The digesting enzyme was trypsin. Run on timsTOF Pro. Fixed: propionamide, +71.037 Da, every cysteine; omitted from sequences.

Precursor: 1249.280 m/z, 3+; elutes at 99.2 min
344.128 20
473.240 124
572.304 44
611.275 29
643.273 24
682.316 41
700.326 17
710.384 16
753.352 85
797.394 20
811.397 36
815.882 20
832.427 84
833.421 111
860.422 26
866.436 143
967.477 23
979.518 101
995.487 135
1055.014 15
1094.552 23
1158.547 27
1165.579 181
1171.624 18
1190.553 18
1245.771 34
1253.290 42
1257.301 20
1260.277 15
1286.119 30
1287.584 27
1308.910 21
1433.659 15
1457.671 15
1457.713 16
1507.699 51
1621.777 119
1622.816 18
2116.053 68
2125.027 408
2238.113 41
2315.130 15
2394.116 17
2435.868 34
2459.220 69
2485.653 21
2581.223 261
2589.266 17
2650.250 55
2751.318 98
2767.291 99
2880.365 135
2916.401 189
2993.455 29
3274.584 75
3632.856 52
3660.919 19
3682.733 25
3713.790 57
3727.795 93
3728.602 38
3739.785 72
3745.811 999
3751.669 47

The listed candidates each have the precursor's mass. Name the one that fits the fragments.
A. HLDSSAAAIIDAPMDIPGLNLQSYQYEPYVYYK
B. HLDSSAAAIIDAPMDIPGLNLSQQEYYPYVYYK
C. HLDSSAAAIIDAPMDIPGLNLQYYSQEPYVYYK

Choice B, HLDSSAAAIIDAPMDIPGLNLSQQEYYPYVYYK.

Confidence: confident, 99%
What each peak is: 3745.811 p; 2125.027 y17; 2581.223 y21; 1165.579 b12; 866.436 b9; 995.487 y7; 2880.365 y24; 473.240 y3; 1621.777 b16; 979.518 b10; 2767.291 y23; 2751.318 b26; 753.352 b8; 832.427 y6; 2459.220 b24; 2116.053 b21; 572.304 y4; 682.316 b7; 2238.113 y18; 811.397 b16++; 1286.119 b25-NH3++; 2993.455 y25; 611.275 b6; 1158.547 y8; 1287.584 y9; 1094.552 b11; 344.128 int(PMD); 815.882 y12++; 1457.713 b27++